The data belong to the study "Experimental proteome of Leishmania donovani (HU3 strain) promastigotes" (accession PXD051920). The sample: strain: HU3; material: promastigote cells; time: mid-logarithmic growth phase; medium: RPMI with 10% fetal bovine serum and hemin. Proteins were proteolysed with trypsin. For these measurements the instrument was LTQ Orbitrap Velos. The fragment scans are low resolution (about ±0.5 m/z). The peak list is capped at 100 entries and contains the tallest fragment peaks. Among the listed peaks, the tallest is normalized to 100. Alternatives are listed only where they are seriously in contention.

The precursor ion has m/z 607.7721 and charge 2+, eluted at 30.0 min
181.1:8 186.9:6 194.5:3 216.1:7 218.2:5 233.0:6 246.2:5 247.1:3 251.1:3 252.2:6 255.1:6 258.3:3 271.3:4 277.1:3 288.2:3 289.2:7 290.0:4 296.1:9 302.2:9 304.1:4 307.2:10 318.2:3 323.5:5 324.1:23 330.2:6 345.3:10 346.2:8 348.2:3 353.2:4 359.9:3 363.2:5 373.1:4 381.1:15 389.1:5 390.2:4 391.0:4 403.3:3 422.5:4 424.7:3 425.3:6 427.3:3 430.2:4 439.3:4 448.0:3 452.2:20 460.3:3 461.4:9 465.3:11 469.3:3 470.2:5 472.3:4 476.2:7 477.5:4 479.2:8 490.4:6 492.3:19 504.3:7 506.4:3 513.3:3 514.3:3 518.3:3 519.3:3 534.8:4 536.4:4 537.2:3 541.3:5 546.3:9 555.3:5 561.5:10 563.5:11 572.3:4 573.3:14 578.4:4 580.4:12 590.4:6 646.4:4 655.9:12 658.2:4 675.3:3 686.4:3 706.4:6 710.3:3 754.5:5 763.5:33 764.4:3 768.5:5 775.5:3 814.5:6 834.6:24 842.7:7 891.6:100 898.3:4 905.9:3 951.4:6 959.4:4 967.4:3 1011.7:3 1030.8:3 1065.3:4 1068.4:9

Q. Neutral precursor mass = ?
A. That works out to 1213.530 Da: (m/z − 1.00728) × 2.

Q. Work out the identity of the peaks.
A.
y2: 246.2
y5: 546.3
y6: 706.4
y7: 763.5
y8: 834.6
y9: 891.6
b2: 324.1
b3: 381.1
b4: 452.2
b8: 898.3
b10: 1068.4
y4-H2O: 427.3
b2-NH3: 307.2
b3-H2O: 363.2
b9-H2O: 951.4
a2: 296.1
a3: 353.2
y7 M+1: 764.4

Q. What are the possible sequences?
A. YC[+57.0215]GAGC[+57.0215]TQAVK (0.99)

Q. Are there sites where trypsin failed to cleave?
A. Count: 0.

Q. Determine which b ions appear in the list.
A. b2, b3, b4, b8 and b10.

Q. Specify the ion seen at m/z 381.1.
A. The ion at m/z 381.1 is b3, corresponding to the first 3 residues (YCG), charge 1+.

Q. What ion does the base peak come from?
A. The peak at m/z 891.6 comes from y9, that is, the last 9 residues (GAGCTQAVK), charge 1+.